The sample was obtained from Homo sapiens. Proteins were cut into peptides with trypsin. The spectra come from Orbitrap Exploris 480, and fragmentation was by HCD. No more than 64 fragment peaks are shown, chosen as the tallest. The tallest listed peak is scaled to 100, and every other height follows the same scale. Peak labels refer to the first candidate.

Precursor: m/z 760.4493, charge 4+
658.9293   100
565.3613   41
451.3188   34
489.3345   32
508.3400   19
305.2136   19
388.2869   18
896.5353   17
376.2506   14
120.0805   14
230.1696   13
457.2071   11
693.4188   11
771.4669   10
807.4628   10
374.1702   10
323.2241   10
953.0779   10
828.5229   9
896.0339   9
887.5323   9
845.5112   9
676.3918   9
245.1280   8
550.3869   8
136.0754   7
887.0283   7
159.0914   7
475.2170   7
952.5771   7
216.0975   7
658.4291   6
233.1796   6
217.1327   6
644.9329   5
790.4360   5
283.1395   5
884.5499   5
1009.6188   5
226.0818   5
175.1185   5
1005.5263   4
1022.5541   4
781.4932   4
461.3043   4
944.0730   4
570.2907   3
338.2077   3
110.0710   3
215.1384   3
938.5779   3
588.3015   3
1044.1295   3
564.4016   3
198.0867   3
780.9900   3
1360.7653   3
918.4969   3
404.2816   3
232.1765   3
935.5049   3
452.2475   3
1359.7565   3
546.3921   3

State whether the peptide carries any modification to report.
Yes, the peptide carries a TMTpro tag on the N-terminus, a TMTpro tag on K7 and a TMTpro tag on K20.

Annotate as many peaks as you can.
y1: 451.3188
y2: 508.3400
y3: 565.3613
y4: 693.4188
y5: 807.4628
y7: 1022.5541
b1: 376.2506
b2: 489.3345
b5: 771.4669
b6: 884.5499
b7++: 658.9293
b9++: 780.9900
b10++: 845.5112
b11++: 896.0339
b12++: 952.5771
y4-NH3: 676.3918
y5-NH3: 790.4360
y6-NH3: 918.4969
y7-NH3: 1005.5263
b11-H2O++: 887.0283
b14-NH3++: 1044.1295
int(SQ-H2O): 198.0867
int(TL): 215.1384
int(SQ): 216.0975
int(PF-CO): 217.1327
int(PF): 245.1280
int(PGQ): 283.1395
int(PFE): 374.1702
int(PFET): 475.2170
int(LK(+304.21)): 546.3921
int(PFETL): 588.3015
int(PGQLK(+304.21)): 828.5229
imm F: 120.0805
intact tag: 305.2136
b9++ isotope: 781.4932
b11-H2O++ isotope: 887.5323
b11++ isotope: 896.5353
b12++ isotope: 953.0779

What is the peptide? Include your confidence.
(+304.21)-ALPGQLK(+304.21)PFETLLSQNQGGK(+304.21) (0.99)

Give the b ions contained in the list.
b1, b2, b5, b6, b7, b9, b10, b11 and b12.

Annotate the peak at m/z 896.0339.
You are looking at b11++ at m/z 896.0339, which corresponds to the first 11 residues (ALPGQLKPFET), charge 2+.

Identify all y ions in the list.
y1, y2, y3, y4, y5 and y7.